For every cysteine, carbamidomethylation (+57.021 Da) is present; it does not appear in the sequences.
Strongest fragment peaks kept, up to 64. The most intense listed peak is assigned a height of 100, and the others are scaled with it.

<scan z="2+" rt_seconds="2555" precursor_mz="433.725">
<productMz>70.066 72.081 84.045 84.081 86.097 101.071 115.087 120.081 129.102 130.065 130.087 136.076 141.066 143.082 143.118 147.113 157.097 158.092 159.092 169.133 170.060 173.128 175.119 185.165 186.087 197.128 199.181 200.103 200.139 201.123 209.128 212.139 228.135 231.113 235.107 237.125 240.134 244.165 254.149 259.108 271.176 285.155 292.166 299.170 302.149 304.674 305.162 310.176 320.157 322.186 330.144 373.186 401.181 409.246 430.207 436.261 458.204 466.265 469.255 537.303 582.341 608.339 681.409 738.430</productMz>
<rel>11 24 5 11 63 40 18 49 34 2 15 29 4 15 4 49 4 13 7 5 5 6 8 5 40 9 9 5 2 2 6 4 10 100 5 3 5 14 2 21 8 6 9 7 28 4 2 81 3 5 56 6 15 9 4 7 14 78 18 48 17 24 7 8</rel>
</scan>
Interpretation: [Gln->pyro-Glu]-QFAAGVYK, 0.99
Molecular formula: C42H59N9O11 | Calculated monoisotopic mass: 865.4334 Da | Intensity explained: 72% | Source protein: Serpin domain-containing protein (PSYICH_LOCUS8965, A0A9P0GFL0) | Taxon: Psylliodes chrysocephalus | Order not shown by the fragments: Q1-F2
Peaks accounted for: 72.081 -> Imm-V, 84.045 -> a1, 84.081 -> Imm-K-NH3, 101.071 -> Imm-Q, 115.087 -> internal AA-CO, 120.081 -> Imm-F, 129.102 -> y1-H2O, 130.087 -> y1-NH3, 136.076 -> Imm-Y, 143.082 -> internal AA, 147.113 -> y1, 157.097 -> internal GV, 200.103 -> internal AAG, 228.135 -> internal AGV, 231.113 -> a2, 259.108 -> b2, 292.166 -> y2-H2O, 299.170 -> internal AAGV, 302.149 -> a3, 304.674 -> y6 2+, 310.176 -> y2, 330.144 -> b3, 373.186 -> a4, 401.181 -> b4, 409.246 -> y3, 430.207 -> a5, 458.204 -> b5, 466.265 -> y4, 537.303 -> y5, 608.339 -> y6

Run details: The sample originates from Psylliodes chrysocephalus. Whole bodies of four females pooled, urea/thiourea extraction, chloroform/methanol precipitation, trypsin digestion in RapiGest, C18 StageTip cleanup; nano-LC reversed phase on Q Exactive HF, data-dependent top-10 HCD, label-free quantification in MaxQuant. Experimental condition: material: whole body, adult females (pool of 4). Digestion of the proteins employed trypsin. The data were collected using HCD fragmentation.